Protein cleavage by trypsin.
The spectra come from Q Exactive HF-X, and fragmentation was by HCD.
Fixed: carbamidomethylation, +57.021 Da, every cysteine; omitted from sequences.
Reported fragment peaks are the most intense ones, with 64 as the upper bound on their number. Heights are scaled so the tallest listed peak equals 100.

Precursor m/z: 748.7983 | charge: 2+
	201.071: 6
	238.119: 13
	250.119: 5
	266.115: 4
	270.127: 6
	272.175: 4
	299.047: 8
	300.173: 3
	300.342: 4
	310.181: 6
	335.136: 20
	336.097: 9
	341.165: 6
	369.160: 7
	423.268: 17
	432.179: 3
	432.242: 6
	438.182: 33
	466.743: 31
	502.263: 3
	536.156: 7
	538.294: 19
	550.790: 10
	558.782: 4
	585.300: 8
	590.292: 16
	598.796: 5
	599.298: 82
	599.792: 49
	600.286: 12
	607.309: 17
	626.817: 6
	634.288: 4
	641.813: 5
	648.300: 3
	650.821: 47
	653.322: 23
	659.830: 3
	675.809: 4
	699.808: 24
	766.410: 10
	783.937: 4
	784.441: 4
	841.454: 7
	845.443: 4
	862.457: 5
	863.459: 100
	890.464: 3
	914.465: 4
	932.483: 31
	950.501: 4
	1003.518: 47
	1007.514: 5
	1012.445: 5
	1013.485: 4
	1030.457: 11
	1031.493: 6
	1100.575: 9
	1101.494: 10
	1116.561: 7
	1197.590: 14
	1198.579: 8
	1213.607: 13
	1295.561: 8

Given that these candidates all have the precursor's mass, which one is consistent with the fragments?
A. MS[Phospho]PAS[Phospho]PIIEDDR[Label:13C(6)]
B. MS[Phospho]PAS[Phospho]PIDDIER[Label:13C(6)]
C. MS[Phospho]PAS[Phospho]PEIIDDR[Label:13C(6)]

Result: B, MS[Phospho]PAS[Phospho]PIDDIER[Label:13C(6)]. b and y ion matches: 6 for A, 9 for B and 5 for C.

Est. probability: 99%
Fragment ions: b2-H3PO4 201.071; b2 299.047; y2 310.181; int. S[Phospho]PA 336.097; b4-H3PO4 369.160; y3 423.268; y8-H3PO4^2 466.743; y9-H3PO4^2 502.263; b5-H3PO4 536.156; y4 538.294; y10-H3PO4^2 550.790; y11-H3PO4^2 634.288; y5 653.322; prec-H3PO4^2 699.808; y6 766.410; y7-H2O 845.443; y7 863.459; y8-H3PO4 932.483; y9-H3PO4 1003.518; y8-H2O 1012.445; y8 1030.457; y10-H3PO4 1100.575; y9 1101.494